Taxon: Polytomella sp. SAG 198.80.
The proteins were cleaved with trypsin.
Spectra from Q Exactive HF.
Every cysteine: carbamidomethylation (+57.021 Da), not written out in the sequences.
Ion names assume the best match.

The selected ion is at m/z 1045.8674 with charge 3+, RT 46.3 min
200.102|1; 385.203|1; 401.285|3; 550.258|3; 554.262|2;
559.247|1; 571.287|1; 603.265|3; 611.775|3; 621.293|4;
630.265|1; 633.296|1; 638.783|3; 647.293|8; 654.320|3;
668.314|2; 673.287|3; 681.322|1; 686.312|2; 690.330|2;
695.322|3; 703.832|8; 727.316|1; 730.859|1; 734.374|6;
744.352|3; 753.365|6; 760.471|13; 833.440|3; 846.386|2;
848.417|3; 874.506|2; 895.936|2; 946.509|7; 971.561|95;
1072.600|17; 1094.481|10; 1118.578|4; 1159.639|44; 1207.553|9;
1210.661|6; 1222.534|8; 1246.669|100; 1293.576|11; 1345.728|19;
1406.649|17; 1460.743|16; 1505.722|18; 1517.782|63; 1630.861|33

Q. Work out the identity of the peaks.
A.
ion	m/z
y3	401.285
y6	760.471
y7	874.506
y8	971.561
y9	1072.600
y10	1159.639
y11	1246.669
y12	1345.728
y13	1460.743
y14	1517.782
y15	1630.861
b2	200.102
b6	559.247
b7	673.287
b12	1222.534
b12++	611.775
b13	1293.576
b13++	647.293
b14	1406.649
b14++	703.832
b15	1505.722
b15++	753.365
b18++	895.936
b12-NH3++	603.265
b13-NH3++	638.783
b14-NH3++	695.322
b15-H2O++	744.352
int VLGD	385.203
int PSEHV	550.258
int PNPYV	571.287
int PSEHVA	621.293

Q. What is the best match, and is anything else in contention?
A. AQGSSQNPSEHVALVLGDVSSTPNPYVIIR
How sure: 0.99

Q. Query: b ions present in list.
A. b2, b6, b7, b12, b13, b14, b15 and b18.

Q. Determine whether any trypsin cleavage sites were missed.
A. There are none.

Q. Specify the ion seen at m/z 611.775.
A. m/z: 611.775 | Ion: b12++ | Description: the first 12 residues (AQGSSQNPSEHV), charge 2+

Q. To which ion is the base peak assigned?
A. You are looking at y11 at m/z 1246.669, which corresponds to the last 11 residues (SSTPNPYVIIR), charge 1+.